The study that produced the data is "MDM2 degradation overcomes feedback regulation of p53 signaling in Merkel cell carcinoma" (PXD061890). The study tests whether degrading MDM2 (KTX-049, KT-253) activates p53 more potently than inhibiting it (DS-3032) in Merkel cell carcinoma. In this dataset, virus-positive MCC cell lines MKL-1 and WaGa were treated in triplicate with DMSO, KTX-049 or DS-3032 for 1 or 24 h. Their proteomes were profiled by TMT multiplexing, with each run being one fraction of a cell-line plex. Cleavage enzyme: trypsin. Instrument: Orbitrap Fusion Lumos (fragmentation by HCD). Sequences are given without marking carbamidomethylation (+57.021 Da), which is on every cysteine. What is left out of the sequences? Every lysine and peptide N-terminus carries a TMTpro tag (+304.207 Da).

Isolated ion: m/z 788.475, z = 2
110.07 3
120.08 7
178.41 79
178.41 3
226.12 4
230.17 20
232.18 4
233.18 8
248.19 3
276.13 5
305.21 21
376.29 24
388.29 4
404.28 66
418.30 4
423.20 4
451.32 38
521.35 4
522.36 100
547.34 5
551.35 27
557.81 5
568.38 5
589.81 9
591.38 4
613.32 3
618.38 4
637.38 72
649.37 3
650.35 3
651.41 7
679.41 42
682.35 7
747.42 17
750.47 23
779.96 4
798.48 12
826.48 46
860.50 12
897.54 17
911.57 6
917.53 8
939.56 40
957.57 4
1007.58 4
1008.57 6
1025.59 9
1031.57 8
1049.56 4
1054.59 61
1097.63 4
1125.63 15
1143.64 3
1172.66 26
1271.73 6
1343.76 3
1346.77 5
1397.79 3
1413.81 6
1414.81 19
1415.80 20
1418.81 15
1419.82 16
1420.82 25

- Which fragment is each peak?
  - Imm-F, 120.08
- internal FQ, 276.13
- cleaved tag, 305.21
- a1, 376.29
- b1, 404.28
- internal FQF, 423.20
- y1, 451.32
- y2, 522.36
- b2, 551.35
- y3, 637.38
- a3, 651.41
- b3, 679.41
- y4, 750.47
- precursor-NH3^2, 779.96
- a4, 798.48
- b4, 826.48
- y5, 897.54
- a5, 911.57
- b5, 939.56
- y6-NH3, 1008.57
- y6, 1025.59
- b6, 1054.59
- a7, 1097.63
- b7, 1125.63
- y7, 1172.66

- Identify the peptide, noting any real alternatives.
  VFQFLN(+0.98)AK
Posterior probability: 0.99

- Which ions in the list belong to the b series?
  b1, b2, b3, b4, b5, b6 and b7.

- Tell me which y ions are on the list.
  y1, y2, y3, y4, y5, y6 and y7.